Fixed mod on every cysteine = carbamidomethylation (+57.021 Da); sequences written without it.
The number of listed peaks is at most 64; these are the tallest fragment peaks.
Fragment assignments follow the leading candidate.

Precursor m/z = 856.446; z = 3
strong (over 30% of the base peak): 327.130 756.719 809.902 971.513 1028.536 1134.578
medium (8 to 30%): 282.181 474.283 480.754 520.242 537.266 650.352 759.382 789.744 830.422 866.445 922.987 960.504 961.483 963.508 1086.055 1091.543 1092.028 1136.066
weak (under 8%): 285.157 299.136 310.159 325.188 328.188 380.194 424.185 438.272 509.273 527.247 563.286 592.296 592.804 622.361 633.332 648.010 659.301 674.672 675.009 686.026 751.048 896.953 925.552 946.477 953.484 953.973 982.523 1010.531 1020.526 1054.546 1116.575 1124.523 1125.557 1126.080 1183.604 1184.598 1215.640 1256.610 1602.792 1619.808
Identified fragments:
282.18  b3-H2O
325.19  NPI internal
327.13  PDN internal
424.19  PDNP internal
438.27  NPII internal
474.28  y3
480.75  y8^2
537.27  PDNPI internal
650.35  PDNPII internal
659.30  PFIEGD internal
756.72  y20^3
789.74  y21^3
809.90  y14^2
866.45  y15^2
922.99  y16^2
960.50  y8
971.51  y17^2
1028.54  y18^2
1086.06  y19^2
1134.58  y20^2
Candidate: LSVPDNPIIPFIEGDGTGRDIWR [fairly confident, 90%]
Theoretical neutral mass: 2566.3180 Da
Intensity explained: 66%
Cleavages seen: 10 of 22
Measured neutral mass: 2566.316 Da
Residues the ladder does not order: L1-S2, P10-D15, G16-D20, I21-R23

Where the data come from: Species sampled: Myxococcus xanthus. Sample details: material: cells; treatment: biotin 100 µM and cephalexin 35 µg/ml; time: 4 h; medium: 1% CTT liquid medium; extract: streptavidin enrichment of biotinylated proteins, on-bead tryptic digest. The protease here was trypsin. The spectra come from Orbitrap Exploris 480, and fragmentation was by HCD.